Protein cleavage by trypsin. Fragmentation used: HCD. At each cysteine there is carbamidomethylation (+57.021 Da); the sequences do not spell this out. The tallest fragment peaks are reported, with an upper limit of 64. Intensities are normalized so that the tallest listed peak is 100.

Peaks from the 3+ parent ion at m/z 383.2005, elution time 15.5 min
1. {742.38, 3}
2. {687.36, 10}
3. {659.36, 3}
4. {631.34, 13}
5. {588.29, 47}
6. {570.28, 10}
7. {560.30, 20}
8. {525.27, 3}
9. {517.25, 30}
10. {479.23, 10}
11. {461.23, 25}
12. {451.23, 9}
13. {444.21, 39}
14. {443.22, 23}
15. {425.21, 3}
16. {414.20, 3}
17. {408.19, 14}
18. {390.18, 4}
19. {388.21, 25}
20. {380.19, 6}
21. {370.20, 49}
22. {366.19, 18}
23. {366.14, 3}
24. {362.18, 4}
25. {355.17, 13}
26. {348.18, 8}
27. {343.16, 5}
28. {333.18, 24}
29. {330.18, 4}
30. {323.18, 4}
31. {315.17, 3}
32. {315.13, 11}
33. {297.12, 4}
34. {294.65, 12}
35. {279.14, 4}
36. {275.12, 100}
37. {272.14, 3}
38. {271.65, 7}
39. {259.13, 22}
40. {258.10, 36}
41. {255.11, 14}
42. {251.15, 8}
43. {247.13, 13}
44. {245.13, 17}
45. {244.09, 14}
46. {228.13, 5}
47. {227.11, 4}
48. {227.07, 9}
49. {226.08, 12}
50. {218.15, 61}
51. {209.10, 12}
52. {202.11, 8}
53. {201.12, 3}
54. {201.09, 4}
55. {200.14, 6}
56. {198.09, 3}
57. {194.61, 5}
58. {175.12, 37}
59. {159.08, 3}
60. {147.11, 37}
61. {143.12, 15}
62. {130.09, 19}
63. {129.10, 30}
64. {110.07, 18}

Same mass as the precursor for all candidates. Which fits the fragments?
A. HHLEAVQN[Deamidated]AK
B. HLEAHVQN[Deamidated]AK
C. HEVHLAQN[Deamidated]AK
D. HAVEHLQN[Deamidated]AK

Answer: A (HHLEAVQN[Deamidated]AK). How many b and y ions does each candidate match? 14 for A, 11 for B, 6 for C and 6 for D.

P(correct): 99%
Explained peaks:
  275.12 b2+
  218.15 y2+
  370.20 b3-H2O+
  588.29 b5+
  444.21 y4-NH3+
  147.11 y1+
  129.10 y1-H2O+
  517.25 b4+
  388.21 b3+
  461.23 y4+
  333.18 y3+
  443.22 y4-H2O+
  259.13 b4++
  560.30 y5+
  130.09 y1-NH3+
  110.07 immonium H
  244.09 int QN[Deamidated]
  247.13 a2+
  631.34 y6+
  294.65 b5++
  315.13 int QN[Deamidated]A
  687.36 b6+
  570.28 b5-H2O+
  451.23 int HLEA
  251.15 int HL
  380.19 int HLE
  200.14 y2-H2O+
  343.16 int VQN[Deamidated]
  228.13 int VQ
  194.61 b3++
  201.09 int EA
  362.18 int HLE-H2O
  659.36 a6+
  742.38 y7-H2O+
  414.20 int AVQN[Deamidated]
  201.12 y2-NH3+
  315.17 y3-H2O+